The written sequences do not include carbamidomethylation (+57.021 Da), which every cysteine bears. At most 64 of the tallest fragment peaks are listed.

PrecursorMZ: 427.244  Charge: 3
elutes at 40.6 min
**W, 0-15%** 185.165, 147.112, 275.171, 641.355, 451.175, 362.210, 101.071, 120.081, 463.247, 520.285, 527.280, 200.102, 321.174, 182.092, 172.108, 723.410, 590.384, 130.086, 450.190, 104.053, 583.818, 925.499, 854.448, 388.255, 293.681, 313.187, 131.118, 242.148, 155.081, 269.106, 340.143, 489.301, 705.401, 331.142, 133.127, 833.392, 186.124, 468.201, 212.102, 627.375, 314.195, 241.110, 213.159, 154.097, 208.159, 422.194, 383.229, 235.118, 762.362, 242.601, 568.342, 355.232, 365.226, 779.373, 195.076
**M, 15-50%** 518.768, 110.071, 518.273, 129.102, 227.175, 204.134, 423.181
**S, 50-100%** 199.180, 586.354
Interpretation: LIQAMHPTLAGK (99%)
Modifications: none
Chemical formula: C57H98N16O15S
Bonds covered: 11 of 11
Explained peaks:
147.112,y1
204.134,y2
275.171,y3
388.255,y4
489.301,y5
586.354,y6
293.681,y6 2+
723.410,y7
362.210,y7 2+
854.448,y8
925.499,y9
463.247,y9 2+
527.280,y10 2+
583.818,y11 2+
227.175,b2
355.232,b3
129.102,y1-H2O
130.086,y1-NH3
186.124,y2-H2O
568.342,y6-H2O
705.401,y7-H2O
518.273,y10-H2O 2+
518.768,y10-NH3 2+
199.180,a2
172.108,int(QA-CO)
200.102,int(QA)
235.118,int(HP)
241.110,int(MH-CO)
242.148,int(IQ)
269.106,int(MH)
313.187,int(IQA)
331.142,int(QAM)
340.143,int(AMH)
383.229,int(PTLA)
468.201,int(QAMH)
101.071,imm. Q
104.053,imm. M
110.071,imm. H

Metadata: The material is from Homo sapiens. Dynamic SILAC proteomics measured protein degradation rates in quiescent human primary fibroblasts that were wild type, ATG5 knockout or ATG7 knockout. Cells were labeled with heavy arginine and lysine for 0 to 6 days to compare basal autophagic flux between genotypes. The sample: strain: HCA2-hTert; material: primary fibroblasts; genotype: ATG5 knockout; treatment: heavy SILAC labeling (13C6 Arg, 13C6 Lys); time: 4 days of labeling; medium: SILAC MEM with 15% dialyzed FBS; setting: confluent quiescent culture; fraction: 7. The technique used to fragment the peptides was HCD.